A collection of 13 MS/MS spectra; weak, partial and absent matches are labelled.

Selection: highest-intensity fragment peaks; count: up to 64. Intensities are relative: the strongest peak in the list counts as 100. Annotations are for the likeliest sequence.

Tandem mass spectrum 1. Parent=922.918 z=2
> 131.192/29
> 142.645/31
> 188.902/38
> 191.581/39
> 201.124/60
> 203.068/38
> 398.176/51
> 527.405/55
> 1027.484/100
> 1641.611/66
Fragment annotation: 1027.484 y9, 203.068 b2
Candidate sequences: {"DSISNTAEYGDYVTGPR": "60%"}

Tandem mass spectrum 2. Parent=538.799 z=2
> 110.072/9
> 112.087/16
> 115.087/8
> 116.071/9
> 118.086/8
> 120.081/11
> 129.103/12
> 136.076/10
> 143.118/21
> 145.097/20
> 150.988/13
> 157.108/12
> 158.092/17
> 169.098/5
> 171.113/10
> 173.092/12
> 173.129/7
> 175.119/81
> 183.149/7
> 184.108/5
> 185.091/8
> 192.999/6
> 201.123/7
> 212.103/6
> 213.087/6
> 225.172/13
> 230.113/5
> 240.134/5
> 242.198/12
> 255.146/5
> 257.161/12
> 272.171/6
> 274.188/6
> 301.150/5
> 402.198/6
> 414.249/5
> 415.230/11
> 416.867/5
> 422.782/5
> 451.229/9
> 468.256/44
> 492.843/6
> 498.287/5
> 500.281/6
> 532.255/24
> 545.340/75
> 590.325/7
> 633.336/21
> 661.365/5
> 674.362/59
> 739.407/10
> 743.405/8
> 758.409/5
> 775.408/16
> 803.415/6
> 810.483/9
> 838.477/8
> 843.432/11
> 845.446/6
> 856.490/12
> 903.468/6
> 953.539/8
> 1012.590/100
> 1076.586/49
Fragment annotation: 175.119 y1, 545.340 y5, 1076.586 prec, 468.256 b4-CH4SO, 532.255 b4, 158.092 y1-NH3, 112.087 imm. R-NH3, 775.408 a7, 257.161 y2-NH3, 242.198 a2, 856.490 y8-CH4SO, 157.108 y1-H2O, 415.230 y4-NH3, 739.407 b7-CH4SO, 838.477 b8-CH4SO, 743.405 y7-CH4SO, 274.188 y2, 903.468 y8-NH3, 803.415 b7, 414.249 y4-H2O
Candidate sequences: {"RLM[Oxidation]DIGTVR": "90%"}
Intensity explained: 46% | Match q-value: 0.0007

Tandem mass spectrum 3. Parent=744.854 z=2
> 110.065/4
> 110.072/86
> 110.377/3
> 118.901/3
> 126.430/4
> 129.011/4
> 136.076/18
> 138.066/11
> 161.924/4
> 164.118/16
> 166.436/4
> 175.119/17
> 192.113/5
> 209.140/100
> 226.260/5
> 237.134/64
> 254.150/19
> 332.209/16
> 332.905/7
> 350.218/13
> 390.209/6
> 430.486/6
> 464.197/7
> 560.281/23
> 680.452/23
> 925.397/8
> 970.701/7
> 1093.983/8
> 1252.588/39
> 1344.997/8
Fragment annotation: 209.140 a2, 110.072 imm. H, 237.134 b2, 1252.588 y10, 136.076 imm. Y, 175.119 y1, 332.209 b3-H2O, 350.218 b3, 925.397 y7, 390.209 y3
Candidate sequences: {"HVLVDEYQDTNR": "90%"}
Intensity explained: 68% | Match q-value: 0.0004

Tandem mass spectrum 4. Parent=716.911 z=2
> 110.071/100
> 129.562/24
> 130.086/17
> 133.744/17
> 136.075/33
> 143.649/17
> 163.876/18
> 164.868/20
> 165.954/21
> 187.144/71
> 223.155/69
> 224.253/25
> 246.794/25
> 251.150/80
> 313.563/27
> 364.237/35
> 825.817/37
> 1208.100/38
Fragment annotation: 110.071 imm. H, 251.150 b2, 223.155 a2, 364.237 b3, 130.086 y1-NH3
Candidate sequences: {"HLILPEVGLEGQK": "60%"}

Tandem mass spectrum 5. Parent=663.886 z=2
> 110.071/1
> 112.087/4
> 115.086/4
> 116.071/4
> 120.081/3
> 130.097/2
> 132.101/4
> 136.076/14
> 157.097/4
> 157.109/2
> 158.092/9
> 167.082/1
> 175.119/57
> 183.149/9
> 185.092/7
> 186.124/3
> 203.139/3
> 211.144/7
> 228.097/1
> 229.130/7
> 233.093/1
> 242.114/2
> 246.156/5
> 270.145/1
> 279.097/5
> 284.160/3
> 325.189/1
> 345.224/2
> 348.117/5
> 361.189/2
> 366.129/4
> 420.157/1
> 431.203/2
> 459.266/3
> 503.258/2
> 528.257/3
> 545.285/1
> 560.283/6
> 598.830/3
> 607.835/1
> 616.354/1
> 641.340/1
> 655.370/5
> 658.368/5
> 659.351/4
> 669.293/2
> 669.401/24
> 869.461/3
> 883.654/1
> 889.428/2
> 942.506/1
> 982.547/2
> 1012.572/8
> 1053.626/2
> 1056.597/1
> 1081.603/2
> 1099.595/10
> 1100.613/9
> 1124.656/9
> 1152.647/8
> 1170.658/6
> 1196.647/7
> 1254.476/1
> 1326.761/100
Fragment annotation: 1326.761 prec, 175.119 y1, 669.401 y6, 1099.595 y10-NH3, 183.149 a2, 158.092 y1-NH3, 1124.656 a11, 1152.647 b11, 1012.572 y9-NH3, 1196.647 y11-NH3, 211.144 b2, 229.130 y2-NH3, 185.092 int. PS, 655.370 prec-NH3(2+), 658.368 b6, 246.156 y2, 112.087 imm. R-NH3, 157.097 int. PS-CO, 120.081 imm. F, 598.830 y11-NH3(2+), 459.266 y4, 1081.603 b10, 242.114 int. PSG, 157.109 y1-H2O, 982.547 b9, 345.224 y3, 167.082 int. PS-H2O, 325.189 int. PIN, 641.340 b6-NH3, 545.285 int. PSGFR
Candidate sequences: {"IPSGFRPINVAR": "99%"}
Intensity explained: 75% | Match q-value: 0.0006

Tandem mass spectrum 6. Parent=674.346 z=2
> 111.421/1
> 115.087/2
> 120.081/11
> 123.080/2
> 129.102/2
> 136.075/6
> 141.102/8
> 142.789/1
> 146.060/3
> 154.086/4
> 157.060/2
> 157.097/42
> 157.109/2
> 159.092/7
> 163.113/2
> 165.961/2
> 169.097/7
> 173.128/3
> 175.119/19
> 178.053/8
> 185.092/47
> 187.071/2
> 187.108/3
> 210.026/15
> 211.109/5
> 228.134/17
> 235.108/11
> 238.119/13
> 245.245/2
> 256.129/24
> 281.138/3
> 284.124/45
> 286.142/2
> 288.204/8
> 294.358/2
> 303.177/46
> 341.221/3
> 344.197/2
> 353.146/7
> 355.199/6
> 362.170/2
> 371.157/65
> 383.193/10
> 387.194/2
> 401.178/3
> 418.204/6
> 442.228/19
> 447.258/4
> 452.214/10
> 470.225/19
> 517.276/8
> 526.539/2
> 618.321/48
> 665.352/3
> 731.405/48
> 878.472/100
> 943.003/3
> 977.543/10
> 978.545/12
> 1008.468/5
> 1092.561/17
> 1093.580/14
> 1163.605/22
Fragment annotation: 878.472 y8, 371.157 b4, 618.321 y6, 731.405 y7, 185.092 b2, 303.177 y3, 284.124 int. PAD, 157.097 a2, 256.129 b3, 1163.605 y11, 175.119 y1, 470.225 b5, 442.228 a5, 1092.561 y10, 228.134 a3, 238.119 b3-H2O, 978.545 y9 13C, 120.081 imm. F, 977.543 y9, 383.193 int. PADV, 452.214 b5-H2O, 141.102 int. PA-CO, 517.276 y5, 169.097 int. PA, 353.146 b4-H2O, 418.204 y4, 401.178 y4-NH3, 362.170 int. DVF, 187.071 int. AD, 286.142 int. ADV, 157.109 y1-H2O
Candidate sequences: {"SPADVFITVDAGR": "99%"}
Intensity explained: 83% | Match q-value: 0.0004

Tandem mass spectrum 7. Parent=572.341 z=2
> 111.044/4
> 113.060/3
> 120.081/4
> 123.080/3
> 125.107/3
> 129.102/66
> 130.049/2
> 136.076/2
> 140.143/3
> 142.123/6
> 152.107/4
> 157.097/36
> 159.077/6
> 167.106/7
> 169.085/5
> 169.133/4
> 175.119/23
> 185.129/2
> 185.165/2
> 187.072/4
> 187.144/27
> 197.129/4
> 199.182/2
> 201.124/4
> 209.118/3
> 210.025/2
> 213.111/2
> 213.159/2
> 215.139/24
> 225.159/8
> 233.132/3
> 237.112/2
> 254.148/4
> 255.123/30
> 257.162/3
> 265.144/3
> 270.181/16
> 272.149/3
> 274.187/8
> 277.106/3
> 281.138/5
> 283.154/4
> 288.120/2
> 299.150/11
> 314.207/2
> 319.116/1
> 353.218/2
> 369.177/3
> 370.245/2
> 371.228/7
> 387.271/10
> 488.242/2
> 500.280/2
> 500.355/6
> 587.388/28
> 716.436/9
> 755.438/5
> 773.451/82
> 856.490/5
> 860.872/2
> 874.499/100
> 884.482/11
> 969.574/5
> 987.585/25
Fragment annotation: 874.499 y8, 773.451 y7, 129.102 a2, 157.097 b2, 587.388 y5, 187.144 int. LT-CO, 987.585 y9, 215.139 int. LT, 175.119 y1, 270.181 b3, 387.271 y3, 716.436 y6, 274.187 y2, 371.228 b4, 159.077 int. TG, 500.355 y4, 755.438 y7-H2O, 856.490 y8-H2O, 201.124 int. SL, 187.072 int. GE, 197.129 int. LT-H2O, 257.162 y2-NH3, 185.165 int. VL-CO, 288.120 int. TGE, 314.207 int. VLT, 370.245 y3-NH3, 213.159 int. VL, 353.218 b4-H2O
Candidate sequences: {"GVLTGESLIVR": "99%"}
Intensity explained: 76% | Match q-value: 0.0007

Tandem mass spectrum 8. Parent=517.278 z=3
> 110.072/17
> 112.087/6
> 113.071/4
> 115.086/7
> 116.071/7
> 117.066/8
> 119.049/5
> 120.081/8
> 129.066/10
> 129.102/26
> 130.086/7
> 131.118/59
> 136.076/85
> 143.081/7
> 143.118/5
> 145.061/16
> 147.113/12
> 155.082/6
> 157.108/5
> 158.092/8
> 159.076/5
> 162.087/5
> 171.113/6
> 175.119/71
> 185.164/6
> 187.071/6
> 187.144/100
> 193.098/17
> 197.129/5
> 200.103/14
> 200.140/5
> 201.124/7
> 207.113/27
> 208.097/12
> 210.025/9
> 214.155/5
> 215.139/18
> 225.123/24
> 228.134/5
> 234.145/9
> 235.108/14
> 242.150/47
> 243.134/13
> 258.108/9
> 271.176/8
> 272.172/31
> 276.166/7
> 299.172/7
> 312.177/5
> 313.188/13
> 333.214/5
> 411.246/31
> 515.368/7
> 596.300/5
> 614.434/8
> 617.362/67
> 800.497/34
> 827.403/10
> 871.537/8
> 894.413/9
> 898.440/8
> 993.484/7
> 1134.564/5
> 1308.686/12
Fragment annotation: 175.119 y1, 242.150 b2, 411.246 y3, 225.123 b2-NH3, 110.072 imm. H, 200.103 int. AAG, 313.188 b3, 1308.686 y12, 894.413 y7-NH3, 158.092 y1-NH3, 299.172 int. AAGV, 993.484 y8-NH3, 112.087 imm. R-NH3, 214.155 a2, 228.134 int. AGV, 157.108 y1-H2O, 312.177 y2
Candidate sequences: {"LQAAGVVNDRDVHR": "90%"}
Intensity explained: 28% | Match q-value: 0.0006

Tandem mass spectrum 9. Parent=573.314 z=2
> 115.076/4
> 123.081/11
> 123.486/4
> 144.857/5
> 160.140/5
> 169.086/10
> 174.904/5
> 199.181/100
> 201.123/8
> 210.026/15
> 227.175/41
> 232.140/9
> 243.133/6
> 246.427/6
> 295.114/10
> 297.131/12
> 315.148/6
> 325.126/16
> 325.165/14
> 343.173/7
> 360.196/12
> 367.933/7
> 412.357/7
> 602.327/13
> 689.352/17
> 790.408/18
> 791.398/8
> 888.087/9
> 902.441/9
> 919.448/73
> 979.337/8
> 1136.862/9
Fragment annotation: 199.181 a2, 919.448 y8, 227.175 b2, 790.408 y7, 689.352 y6, 602.327 y5, 360.196 y3, 232.140 y2, 201.123 int. SL, 343.173 y3-NH3, 243.133 int. LE
Candidate sequences: {"LLETSLEQGR": "99%"}
Intensity explained: 63% | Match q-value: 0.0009

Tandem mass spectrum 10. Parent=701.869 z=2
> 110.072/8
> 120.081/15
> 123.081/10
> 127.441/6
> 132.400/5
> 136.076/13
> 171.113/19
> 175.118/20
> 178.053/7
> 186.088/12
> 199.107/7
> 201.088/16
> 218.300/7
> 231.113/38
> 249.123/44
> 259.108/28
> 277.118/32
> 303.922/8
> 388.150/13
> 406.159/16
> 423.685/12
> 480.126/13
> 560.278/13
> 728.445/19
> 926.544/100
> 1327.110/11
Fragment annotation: 926.544 y8, 249.123 a2, 277.118 b2, 259.108 b2-H2O, 175.118 y1, 171.113 int. PT-CO, 728.445 y6, 406.159 b3, 201.088 int. EA, 120.081 imm. F, 388.150 b3-H2O, 199.107 int. PT
Candidate sequences: {"EFEAPTPSLKQR": "90%"}
Intensity explained: 67% | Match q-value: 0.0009

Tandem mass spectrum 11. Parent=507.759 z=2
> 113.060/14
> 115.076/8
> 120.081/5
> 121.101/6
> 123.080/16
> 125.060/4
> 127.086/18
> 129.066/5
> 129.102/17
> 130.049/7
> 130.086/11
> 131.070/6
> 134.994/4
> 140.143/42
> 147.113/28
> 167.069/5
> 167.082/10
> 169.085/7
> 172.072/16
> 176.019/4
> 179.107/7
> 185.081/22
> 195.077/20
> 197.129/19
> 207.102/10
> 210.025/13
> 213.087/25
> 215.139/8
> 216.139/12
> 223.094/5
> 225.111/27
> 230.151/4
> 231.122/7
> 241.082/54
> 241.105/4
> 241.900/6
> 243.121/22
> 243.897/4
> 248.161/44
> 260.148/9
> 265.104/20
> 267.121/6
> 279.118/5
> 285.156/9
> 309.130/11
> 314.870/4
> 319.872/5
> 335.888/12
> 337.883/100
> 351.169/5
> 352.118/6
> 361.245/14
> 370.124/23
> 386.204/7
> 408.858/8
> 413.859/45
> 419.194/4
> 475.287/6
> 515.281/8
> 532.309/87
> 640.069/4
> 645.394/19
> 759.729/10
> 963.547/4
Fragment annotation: 532.309 y5, 241.082 b2, 248.161 y2, 147.113 y1, 213.087 a2, 370.124 b3, 645.394 y6, 129.102 y1-H2O, 361.245 y3, 130.086 y1-NH3, 285.156 int. LGN, 515.281 y5-NH3, 386.204 int. GNLT, 475.287 y4, 352.118 b3-H2O, 230.151 y2-H2O
Candidate sequences: {"[Gln->pyro-Glu]-QEELGNLTK": "99%"}
Intensity explained: 37% | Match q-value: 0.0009

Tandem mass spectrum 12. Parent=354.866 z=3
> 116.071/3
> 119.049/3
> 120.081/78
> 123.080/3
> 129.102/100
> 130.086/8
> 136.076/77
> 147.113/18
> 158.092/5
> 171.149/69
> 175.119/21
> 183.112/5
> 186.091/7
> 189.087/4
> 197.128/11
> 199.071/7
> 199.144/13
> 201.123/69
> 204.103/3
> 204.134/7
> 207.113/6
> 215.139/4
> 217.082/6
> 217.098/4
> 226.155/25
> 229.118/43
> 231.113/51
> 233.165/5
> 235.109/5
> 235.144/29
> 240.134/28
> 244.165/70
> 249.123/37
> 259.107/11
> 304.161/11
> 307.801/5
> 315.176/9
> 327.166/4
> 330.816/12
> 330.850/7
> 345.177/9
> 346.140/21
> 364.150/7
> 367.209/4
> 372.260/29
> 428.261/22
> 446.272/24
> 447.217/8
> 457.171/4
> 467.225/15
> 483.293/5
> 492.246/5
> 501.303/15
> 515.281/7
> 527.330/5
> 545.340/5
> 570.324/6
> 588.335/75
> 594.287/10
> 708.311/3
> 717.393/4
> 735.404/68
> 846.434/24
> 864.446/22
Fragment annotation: 129.102 y1-H2O, 120.081 imm. F, 588.335 y5, 244.165 y2, 171.149 a2, 735.404 y6, 372.260 y3, 226.155 y2-H2O, 846.434 y7-H2O, 864.446 y7, 346.140 int. EFS-H2O, 147.113 y1, 501.303 y4, 199.144 b2, 345.177 int. SEK, 130.086 y1-NH3, 364.150 int. EFS, 570.324 y5-H2O, 492.246 int. FSEK, 483.293 y4-H2O, 327.166 int. SEK-H2O, 717.393 y6-H2O
Candidate sequences: {"VVEFSEKPK": "99%"}
Intensity explained: 53% | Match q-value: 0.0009

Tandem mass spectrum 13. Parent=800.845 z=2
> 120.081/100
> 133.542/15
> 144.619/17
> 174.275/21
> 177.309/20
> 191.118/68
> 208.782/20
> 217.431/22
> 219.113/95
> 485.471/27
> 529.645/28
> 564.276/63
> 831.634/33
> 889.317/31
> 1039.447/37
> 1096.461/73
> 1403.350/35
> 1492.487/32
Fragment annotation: 120.081 imm. F, 219.113 b2, 1096.461 y12, 191.118 a2, 564.276 y6, 1039.447 y11
Candidate sequences: {"AFAGSAGSADSDGGTSSR": "60%"}

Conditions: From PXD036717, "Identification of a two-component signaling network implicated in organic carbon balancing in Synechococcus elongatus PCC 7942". The material is from Synechococcus elongatus PCC 7942 = FACHB-805. Proteins were proteolysed with trypsin. The data come from Q Exactive. Processing: isotope clusters collapsed and converted to charge 1; other peaks left as measured.